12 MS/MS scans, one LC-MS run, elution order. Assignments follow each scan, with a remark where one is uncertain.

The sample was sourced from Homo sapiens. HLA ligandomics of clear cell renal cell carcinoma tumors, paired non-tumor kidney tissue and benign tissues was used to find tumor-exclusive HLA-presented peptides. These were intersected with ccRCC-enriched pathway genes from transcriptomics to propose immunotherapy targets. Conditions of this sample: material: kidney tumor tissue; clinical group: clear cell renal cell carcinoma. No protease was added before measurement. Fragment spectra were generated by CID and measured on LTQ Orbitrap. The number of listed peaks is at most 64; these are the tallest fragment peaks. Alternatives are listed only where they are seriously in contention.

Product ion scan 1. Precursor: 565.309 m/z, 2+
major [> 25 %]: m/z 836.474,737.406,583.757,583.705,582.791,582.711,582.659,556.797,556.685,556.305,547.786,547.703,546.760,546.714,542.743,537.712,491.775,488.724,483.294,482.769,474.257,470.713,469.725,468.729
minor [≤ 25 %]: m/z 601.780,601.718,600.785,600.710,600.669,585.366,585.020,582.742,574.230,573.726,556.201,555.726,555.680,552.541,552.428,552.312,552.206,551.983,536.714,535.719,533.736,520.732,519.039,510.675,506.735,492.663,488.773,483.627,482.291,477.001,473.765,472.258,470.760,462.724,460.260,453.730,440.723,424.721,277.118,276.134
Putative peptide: SVKRHEVQF, probability 99%
Assignments: {"y7^2+": 472.26, "b6": 737.41, "b7": 836.47, "b8^2+": 482.77, "y2-18": 276.13, "y2-17": 277.12, "b8-18^2+": 473.77, "b8-17^2+": 474.26, "precursor-18^2+": 556.31, "precursor-17^2+": 556.80}

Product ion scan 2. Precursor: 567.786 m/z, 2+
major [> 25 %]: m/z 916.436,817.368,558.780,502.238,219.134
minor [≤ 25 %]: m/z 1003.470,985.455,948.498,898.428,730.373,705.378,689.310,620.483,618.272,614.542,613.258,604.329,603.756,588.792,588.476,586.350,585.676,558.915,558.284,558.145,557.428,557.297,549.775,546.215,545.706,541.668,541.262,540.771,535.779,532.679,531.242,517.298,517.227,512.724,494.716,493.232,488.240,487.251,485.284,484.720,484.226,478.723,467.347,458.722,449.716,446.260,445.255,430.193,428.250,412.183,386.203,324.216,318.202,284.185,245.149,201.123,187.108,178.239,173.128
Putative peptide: GEDKTSAQVSL, probability 99%
Assignments: {"y2": 219.13, "y3": 318.20, "y4": 446.26, "y5": 517.30, "y6": 604.33, "y7": 705.38, "y9": 948.50, "b4": 430.19, "b5": 531.24, "b6": 618.27, "b7": 689.31, "b8": 817.37, "b9": 916.44, "b9^2+": 458.72, "b10": 1003.47, "b10^2+": 502.24, "y2-18": 201.12, "y4-18": 428.25, "b4-18": 412.18, "b9-18": 898.43, "b9-18^2+": 449.72, "b10-18": 985.46, "b10-18^2+": 493.23, "precursor-18^2+": 558.78, "int. VS": 187.11, "int. SAQV": 386.20}

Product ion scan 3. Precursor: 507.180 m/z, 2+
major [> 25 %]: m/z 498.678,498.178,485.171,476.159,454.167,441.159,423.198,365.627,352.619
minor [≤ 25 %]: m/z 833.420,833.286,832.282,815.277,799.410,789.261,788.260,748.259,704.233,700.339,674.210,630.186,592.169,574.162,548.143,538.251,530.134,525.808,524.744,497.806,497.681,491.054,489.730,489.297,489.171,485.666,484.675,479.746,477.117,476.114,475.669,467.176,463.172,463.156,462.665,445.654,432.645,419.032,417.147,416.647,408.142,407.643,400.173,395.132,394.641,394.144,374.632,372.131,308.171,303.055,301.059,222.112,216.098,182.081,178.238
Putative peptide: PECNDDGTY, probability 75%
Assignments: {"y1": 182.08, "b6": 674.21, "b8": 832.28, "precursor-18^2+": 498.18, "b8 M+1": 833.29}

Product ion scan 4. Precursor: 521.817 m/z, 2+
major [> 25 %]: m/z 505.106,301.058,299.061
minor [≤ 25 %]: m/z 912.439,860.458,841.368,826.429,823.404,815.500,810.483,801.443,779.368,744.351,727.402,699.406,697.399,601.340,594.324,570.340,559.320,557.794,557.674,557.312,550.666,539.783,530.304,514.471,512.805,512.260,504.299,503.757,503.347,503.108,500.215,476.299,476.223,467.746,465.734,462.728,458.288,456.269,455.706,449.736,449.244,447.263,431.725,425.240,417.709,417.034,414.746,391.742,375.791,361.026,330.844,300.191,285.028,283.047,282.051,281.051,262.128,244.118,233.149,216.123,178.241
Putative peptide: VQKNQVLTL, probability 90%
Assignments: {"y2": 233.15, "y7": 815.50, "b6": 697.40, "b7": 810.48, "b8^2+": 456.27, "b8-18^2+": 447.26}

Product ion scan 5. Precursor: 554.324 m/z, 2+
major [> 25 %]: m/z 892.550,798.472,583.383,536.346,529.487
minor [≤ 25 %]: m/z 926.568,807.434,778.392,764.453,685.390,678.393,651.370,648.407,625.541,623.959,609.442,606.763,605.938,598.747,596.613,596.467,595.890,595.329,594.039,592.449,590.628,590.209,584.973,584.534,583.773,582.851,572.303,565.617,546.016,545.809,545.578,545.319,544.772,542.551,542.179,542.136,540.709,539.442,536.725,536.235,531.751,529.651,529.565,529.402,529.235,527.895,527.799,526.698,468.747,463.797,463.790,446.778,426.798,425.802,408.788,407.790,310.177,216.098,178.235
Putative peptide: SQKLDLLKY, probability 99%
Assignments: {"y2": 310.18, "y4": 536.35, "y5": 651.37, "y6": 764.45, "y7": 892.55, "y7^2+": 446.78, "b2": 216.10, "b5": 572.30, "b6": 685.39, "b7": 798.47, "b8": 926.57, "b8^2+": 463.79, "precursor-18^2+": 545.32, "precursor-17^2+": 545.81}

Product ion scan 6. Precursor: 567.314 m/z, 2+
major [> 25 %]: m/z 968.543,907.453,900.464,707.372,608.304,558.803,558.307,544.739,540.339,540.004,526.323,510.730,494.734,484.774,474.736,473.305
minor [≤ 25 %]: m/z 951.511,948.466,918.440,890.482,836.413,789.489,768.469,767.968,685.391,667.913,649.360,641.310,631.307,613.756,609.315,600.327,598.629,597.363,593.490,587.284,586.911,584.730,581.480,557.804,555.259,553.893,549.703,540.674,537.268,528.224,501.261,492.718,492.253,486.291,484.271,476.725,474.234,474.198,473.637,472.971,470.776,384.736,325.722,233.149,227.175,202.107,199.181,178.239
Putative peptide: IIAEVAKNEF, probability 99%
Assignments: {"y4": 537.27, "y5": 608.30, "y6": 707.37, "y7": 836.41, "y8": 907.45, "b2": 227.18, "b5": 526.32, "b6": 597.36, "b9": 968.54, "b9^2+": 484.77, "b9-17": 951.51, "a2": 199.18, "precursor-18^2+": 558.31, "precursor-17^2+": 558.80}

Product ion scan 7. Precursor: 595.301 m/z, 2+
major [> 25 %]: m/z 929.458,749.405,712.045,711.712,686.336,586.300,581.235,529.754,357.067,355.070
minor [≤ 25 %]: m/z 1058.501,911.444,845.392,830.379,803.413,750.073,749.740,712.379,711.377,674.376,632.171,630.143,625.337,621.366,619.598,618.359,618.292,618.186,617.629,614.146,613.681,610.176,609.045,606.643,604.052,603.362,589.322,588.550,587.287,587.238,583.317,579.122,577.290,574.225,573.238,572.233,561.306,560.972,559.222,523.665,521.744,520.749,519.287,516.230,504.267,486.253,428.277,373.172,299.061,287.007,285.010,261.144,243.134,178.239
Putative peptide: KEEEGLGSVEL, probability 99%
Assignments: {"y2": 261.14, "y5": 504.27, "y7": 674.38, "y8": 803.41, "b4": 516.23, "b6": 686.34, "b9": 929.46, "b10": 1058.50, "b10^2+": 529.75, "y2-18": 243.13, "y5-18": 486.25, "b9-18": 911.44, "b10-18^2+": 520.75, "precursor-18^2+": 586.30, "int. GSVE": 373.17}

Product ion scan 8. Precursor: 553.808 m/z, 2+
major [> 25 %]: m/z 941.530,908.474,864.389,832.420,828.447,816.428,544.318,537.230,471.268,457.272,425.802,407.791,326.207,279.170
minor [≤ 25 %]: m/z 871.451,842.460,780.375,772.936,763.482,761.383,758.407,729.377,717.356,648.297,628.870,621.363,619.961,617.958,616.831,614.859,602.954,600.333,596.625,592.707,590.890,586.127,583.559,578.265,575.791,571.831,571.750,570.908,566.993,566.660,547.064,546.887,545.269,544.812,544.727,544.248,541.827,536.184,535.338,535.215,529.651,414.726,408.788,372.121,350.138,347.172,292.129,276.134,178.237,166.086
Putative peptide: VVKSADEVLF, probability 99%
Assignments: {"y1": 166.09, "y2": 279.17, "y7": 780.38, "y8": 908.47, "b6": 600.33, "b7": 729.38, "b8": 828.45, "b8^2+": 414.73, "b9": 941.53, "b9^2+": 471.27}

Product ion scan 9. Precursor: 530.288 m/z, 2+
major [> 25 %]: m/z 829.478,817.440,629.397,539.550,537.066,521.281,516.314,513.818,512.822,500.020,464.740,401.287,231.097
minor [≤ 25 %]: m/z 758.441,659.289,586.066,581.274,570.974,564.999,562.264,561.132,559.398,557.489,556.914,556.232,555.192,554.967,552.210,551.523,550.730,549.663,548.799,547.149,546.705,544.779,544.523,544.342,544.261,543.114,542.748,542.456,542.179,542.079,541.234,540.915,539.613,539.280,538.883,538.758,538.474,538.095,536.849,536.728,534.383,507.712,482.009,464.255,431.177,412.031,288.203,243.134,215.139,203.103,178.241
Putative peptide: TEAEIDIRL, probability 99%
Assignments: {"y2": 288.20, "y3": 401.29, "y4": 516.31, "y5": 629.40, "y6": 758.44, "y7": 829.48, "b2": 231.10, "b4": 431.18, "b5": 544.26, "b6": 659.29, "b8^2+": 464.74, "a2": 203.10, "precursor-18^2+": 521.28}

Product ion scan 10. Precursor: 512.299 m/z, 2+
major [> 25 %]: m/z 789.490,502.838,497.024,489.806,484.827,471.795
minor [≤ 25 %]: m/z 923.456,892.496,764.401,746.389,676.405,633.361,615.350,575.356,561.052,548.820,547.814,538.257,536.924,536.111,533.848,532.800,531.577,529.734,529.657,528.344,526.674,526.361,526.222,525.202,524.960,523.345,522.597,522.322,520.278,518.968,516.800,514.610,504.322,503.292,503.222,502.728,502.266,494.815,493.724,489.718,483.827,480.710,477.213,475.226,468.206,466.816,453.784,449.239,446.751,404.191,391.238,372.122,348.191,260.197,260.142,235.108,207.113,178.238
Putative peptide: YALTAIMKL, probability 50% / YALTALMKL, probability 50%
Assignments for the leading candidate: {"y2": 260.20, "y3": 391.24, "y4": 504.32, "y5": 575.36, "y6": 676.41, "y7": 789.49, "b2": 235.11, "b3": 348.19, "b4": 449.24, "b5": 520.28, "b6": 633.36, "b7": 764.40, "b8": 892.50, "b8^2+": 446.75, "b5-18": 502.27, "b6-18": 615.35, "b7-18": 746.39, "a2": 207.11, "precursor-18^2+": 503.29}

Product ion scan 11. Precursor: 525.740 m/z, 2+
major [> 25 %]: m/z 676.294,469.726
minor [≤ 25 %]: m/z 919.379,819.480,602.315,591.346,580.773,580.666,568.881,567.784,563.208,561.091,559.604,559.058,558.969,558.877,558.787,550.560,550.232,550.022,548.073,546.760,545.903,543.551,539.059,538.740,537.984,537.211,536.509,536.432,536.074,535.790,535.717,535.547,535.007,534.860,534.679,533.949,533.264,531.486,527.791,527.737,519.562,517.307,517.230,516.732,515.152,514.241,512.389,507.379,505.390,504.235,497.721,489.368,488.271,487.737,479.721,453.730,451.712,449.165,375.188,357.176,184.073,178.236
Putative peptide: GEDFNLGDAL, probability 90%
Assignments: {"y4": 375.19, "y5": 488.27, "y6": 602.32, "b4": 449.17, "b5": 563.21, "b6": 676.29, "b9": 919.38, "y4-18": 357.18, "precursor-18^2+": 516.73, "precursor-17^2+": 517.23}

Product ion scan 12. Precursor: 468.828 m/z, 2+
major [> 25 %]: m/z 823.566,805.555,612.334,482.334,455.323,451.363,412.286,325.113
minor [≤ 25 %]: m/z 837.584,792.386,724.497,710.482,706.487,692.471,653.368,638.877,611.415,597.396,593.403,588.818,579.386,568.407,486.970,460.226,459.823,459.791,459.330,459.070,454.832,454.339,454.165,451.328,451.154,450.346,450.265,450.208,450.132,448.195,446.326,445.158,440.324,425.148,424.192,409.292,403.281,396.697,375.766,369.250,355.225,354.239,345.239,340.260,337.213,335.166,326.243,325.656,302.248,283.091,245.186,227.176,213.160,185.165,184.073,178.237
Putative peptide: VILGVPLII, probability 99%
Assignments: {"y2": 245.19, "y4": 455.32, "y6": 611.42, "y7": 724.50, "y8": 837.58, "b2": 213.16, "b3": 326.24, "b5": 482.33, "b6": 579.39, "b7": 692.47, "b8": 805.56, "y2-18": 227.18, "y3-18": 340.26, "a2": 185.17, "a5": 454.34, "precursor-18^2+": 459.82}